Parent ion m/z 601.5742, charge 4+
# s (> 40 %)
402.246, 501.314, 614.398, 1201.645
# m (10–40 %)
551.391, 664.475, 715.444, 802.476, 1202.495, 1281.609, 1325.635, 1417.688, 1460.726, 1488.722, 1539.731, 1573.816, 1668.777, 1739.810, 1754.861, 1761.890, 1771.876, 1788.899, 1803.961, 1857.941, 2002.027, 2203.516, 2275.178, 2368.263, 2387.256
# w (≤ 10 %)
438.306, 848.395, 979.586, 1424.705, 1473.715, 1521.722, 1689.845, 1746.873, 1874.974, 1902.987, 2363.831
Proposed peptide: KPLVIIAEDVDGEALSTLVLNR plus a calcium ion in place of two protons (+37.947 Da), site not determined
Confidence in the match: fairly confident, 90%
Protein: 60 kDa heat shock protein, mitochondrial (HSPD1, P10809)
Organism: Homo sapiens
Precursor neutral mass: 2402.268 Da
Fragment ions: y4+ 501.31; y5+ 614.40; y3+ 402.25; b5+ 551.39; b14+ 1488.72; y21+ 2275.18; y16+ 1739.81; y14+ 1539.73; y7+ 802.48; y15+ 1668.78; b17-H2O+ 1771.88; y6+ 715.44; y12+ 1325.64; b6+ 664.48; a14+ 1460.73; b13+ 1417.69; b19+ 2002.03; a18+ 1874.97; b4+ 438.31; y13+ 1424.71; b9+ 979.59; b18+ 1902.99; y14-H2O+ 1521.72

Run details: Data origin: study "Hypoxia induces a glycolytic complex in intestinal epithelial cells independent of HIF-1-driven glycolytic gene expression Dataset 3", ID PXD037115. The sample was obtained from Homo sapiens. Recorded for this sample: strain: Caco-2; material: cells. Enzyme: trypsin. Instrument used: Q Exactive. Fragment m/z values are singly charged equivalents where a charge could be assigned, and as recorded otherwise.